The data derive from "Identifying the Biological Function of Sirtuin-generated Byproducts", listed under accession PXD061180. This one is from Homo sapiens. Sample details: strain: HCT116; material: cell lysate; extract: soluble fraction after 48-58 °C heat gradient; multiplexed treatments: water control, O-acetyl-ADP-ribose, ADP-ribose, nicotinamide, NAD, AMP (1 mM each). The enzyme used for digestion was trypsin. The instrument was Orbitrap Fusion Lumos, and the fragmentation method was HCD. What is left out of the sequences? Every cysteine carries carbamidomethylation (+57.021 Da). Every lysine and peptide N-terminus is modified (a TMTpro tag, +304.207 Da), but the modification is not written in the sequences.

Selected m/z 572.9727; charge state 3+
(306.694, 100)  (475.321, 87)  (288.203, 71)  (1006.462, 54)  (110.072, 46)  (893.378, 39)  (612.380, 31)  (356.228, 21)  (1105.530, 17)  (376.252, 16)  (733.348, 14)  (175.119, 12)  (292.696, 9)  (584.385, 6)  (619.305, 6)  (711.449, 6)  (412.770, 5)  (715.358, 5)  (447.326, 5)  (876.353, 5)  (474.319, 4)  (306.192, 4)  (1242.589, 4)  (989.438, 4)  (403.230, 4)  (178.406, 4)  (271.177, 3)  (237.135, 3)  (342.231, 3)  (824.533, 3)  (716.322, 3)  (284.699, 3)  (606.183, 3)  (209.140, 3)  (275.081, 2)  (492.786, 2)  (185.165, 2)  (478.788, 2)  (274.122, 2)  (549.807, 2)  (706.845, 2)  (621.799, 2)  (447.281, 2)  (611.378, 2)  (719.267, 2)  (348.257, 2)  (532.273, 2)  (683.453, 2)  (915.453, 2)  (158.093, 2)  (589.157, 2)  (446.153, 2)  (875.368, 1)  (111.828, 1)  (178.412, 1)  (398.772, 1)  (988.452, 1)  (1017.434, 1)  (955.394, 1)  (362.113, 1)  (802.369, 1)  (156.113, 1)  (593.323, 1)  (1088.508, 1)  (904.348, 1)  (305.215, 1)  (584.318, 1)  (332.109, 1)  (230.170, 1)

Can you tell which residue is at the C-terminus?
That is arginine (R).

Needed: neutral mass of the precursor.
1715.896 Da, found by subtracting 1.00728 from the m/z and multiplying the difference by 3.

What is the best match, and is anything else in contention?
AVHVLCNSEDIR
Estimated confidence: 0.99

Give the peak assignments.
306.694 is b(3)^2+; 475.321 is b(2); 288.203 is y(2); 1006.462 is y(8); 110.072 is immonium H; 893.378 is y(7); 612.380 is b(3); 356.228 is b(4)^2+; 1105.530 is y(9); 376.252 is b(1); 733.348 is y(6); 175.119 is y(1); 584.385 is a(3); 619.305 is y(5); 711.449 is b(4); 412.770 is b(5)^2+; 715.358 is b(10)^2+; 447.326 is a(2); 876.353 is y(7)-NH3; 1242.589 is y(10); 989.438 is y(8)-NH3; 403.230 is y(3); 271.177 is y(2)-NH3; 237.135 is int. VH; 824.533 is b(5); 716.322 is y(6)-NH3; 209.140 is int. VH-CO; 275.081 is int. CN; 492.786 is b(6)^2+; 274.122 is int. LC; 549.807 is b(7)^2+; 706.845 is b(10)-NH3^2+; 621.799 is y(10)^2+; 348.257 is a(1); 532.273 is y(4); 683.453 is a(4); 158.093 is y(1)-NH3; 446.153 is int. NSED; 875.368 is y(7)-H2O; 988.452 is y(8)-H2O; 362.113 is int. CNS; 593.323 is b(8)^2+; 1088.508 is y(9)-NH3; 305.215 is cleaved tag; 584.318 is b(8)-H2O^2+; 332.109 is int. SED

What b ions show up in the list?
b1, b2, b3, b4, b5, b6, b7, b8 and b10.

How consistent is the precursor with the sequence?
The deviation from the calculated m/z of 572.9723 is +0.8 ppm.

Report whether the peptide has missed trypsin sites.
No.

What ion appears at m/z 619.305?
m/z 619.305 is due to y(5), that is, the last 5 residues (SEDIR), charge 1+.